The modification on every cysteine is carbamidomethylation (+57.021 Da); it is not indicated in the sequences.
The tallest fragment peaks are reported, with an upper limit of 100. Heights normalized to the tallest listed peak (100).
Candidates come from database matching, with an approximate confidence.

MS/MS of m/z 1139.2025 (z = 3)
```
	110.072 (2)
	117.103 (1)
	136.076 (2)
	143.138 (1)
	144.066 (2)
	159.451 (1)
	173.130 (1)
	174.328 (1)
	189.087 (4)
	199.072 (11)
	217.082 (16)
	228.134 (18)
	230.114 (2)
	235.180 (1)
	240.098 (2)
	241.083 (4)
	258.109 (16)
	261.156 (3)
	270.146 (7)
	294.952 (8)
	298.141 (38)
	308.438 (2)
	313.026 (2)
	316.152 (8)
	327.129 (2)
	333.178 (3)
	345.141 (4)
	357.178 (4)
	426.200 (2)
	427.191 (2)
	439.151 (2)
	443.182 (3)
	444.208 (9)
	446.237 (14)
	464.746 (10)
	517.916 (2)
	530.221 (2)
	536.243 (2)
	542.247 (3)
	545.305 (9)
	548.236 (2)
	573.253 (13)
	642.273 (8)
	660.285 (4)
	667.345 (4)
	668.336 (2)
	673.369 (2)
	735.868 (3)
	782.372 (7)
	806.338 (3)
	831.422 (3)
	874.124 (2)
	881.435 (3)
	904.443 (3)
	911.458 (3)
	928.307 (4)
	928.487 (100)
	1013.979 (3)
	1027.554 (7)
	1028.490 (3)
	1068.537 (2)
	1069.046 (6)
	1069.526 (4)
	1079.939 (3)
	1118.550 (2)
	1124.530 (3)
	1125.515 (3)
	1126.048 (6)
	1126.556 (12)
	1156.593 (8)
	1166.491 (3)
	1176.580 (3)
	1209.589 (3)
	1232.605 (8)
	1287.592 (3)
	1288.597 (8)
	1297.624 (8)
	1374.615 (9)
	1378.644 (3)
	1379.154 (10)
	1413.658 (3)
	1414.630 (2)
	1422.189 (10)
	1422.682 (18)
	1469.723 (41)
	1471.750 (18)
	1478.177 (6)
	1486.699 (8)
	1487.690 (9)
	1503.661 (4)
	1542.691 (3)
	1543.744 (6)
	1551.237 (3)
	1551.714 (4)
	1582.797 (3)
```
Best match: DTVQESYENVDSLESHIPSQ[Deamidated]EVPGTQVGQGGK
Confidence: near certain, 99%
Modifications: deamidation on Q20 | Monoisotopic mass: 3414.5699 Da | Precursor mass error: +4.6 ppm | Explained intensity: 71% | Backbone bonds with an ion: 17 of 31 | From protein: Zinc finger protein 263 (ZNF263, O14978) | Species: Homo sapiens | Neutral mass: 3414.586 Da | Residues the ladder does not order: D1-T2, Y7-E8, N9-V10, S12-H16, P18-Q20, P23-T25, G28-Q29, G30-K32
What each peak is: 110.072 immonium H, 136.076 immonium Y, 189.087 a2, 199.072 b2-H2O, 217.082 b2, 228.134 int. VQ, 230.114 int. TQ, 240.098 int. QE-H2O, 258.109 int. QE, 261.156 y3, 298.141 b3-H2O, 316.152 b3, 327.129 int. QES-H2O, 345.141 int. QES, 357.178 int. VQE, 426.200 b4-H2O, 444.208 b4, 446.237 y5, 464.746 y10^2+, 542.247 int. PSQ[Deamidated]EV, 545.305 y6, 573.253 b5, 642.273 b6-H2O, 660.285 b6, 673.369 y7, 911.458 y10-NH3, 928.487 y10, 1027.554 y11, 1068.537 y21^2+, 1126.048 y22^2+, 1126.556 y22^2+ M+1, 1156.593 y12, 1232.605 y24^2+, 1288.597 y25-NH3^2+, 1378.644 y26^2+, 1379.154 y26^2+ M+1, 1413.658 y27-NH3^2+, 1422.189 y27^2+, 1422.682 y27^2+ M+1, 1469.723 y15, 1478.177 y28-NH3^2+, 1486.699 y28^2+, 1582.797 y16

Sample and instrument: The specimen is from Homo sapiens. enzyme=trypsin. The technique used to fragment the peptides was HCD.